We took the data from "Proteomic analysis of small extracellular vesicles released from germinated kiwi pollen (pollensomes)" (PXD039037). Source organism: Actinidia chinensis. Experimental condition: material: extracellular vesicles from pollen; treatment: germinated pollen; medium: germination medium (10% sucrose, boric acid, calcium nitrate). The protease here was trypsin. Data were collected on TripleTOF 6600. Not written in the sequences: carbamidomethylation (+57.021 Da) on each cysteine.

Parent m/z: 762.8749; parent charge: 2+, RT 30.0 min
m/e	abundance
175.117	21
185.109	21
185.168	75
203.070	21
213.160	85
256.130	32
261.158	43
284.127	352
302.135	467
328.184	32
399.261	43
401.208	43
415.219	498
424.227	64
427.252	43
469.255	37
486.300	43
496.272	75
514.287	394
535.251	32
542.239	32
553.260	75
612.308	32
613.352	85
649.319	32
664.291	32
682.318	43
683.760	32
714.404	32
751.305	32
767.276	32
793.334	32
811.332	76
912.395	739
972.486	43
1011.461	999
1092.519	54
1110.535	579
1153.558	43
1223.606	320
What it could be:
1) DSVLVVTEEEYNK: confident, 99%
Mods: none
Formula: C66H105N15O26
Monoisotopic mass: 1523.7355 Da
Bond coverage: 9 of 12
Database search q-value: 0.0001
Protein: Early nodulin-like protein (CEY00_Acc21863, A0A2R6PRM4)
Protein positions: 46-58
Taxon: Actinidia chinensis
Measured neutral mass: 1523.735 Da
Order taken from the database: D1-V3, N12-K13
Peak assignments: 213.16 -> internal VL, 261.16 -> y2, 284.13 -> b3-H2O, 302.14 -> b3, 399.26 -> internal SVLV, 415.22 -> b4, 424.23 -> y3, 496.27 -> b5-H2O, 514.29 -> b5, 535.25 -> y4-H2O, 553.26 -> y4, 612.31 -> y10^2, 613.35 -> b6, 664.29 -> y5-H2O, 682.32 -> y5, 714.40 -> b7, 793.33 -> y6-H2O, 811.33 -> y6, 912.40 -> y7, 972.49 -> b9, 1011.46 -> y8, 1092.52 -> y9-H2O, 1110.54 -> y9, 1223.61 -> y10